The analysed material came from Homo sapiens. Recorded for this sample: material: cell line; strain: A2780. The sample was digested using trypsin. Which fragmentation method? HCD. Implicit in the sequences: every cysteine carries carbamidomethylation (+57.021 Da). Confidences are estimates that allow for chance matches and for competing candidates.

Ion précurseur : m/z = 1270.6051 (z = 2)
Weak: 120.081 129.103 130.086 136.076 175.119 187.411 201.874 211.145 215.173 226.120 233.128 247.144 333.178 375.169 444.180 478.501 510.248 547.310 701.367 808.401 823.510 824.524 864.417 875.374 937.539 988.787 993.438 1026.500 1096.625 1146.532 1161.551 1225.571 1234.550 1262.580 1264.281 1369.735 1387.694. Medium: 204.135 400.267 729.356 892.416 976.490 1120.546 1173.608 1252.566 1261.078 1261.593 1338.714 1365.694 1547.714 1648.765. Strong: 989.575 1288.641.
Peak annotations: y2 +GK (204.135), y3 +E (333.178), y5 +TL (547.310), y8 +SSS (808.401), y10 +PA (976.490), y12 +GS (1120.546), y14 +PA (1288.641), y15 +V (1387.694), y16 +C (1547.714), y17 +T (1648.765), b4 (375.169), b8 (729.356), b9 +Y (892.416), b12 +TCV (1252.566), y1-H2O (129.103), y1-NH3 (130.086), b5-H2O (444.180), b12-H2O (1234.550), a2 (233.128), precursor-H2O^2+ (1261.593), internal-PL (211.145), internal-PAG (226.120), imm Y (136.076)
Candidates:
  PYGGSGPLYTCVPAGSPASSSTLEGK	probable, 90%
Molecular formula: C110H170N28O39S
Monoisotopic mass: 2539.1901 Da
Precursor mass error: +2.2 ppm
Share of listed intensity explained: 56%
Backbone bonds with an ion: 12 of 25
Source protein: Zinc finger protein 217 (ZNF217, O75362)
Taxon: Homo sapiens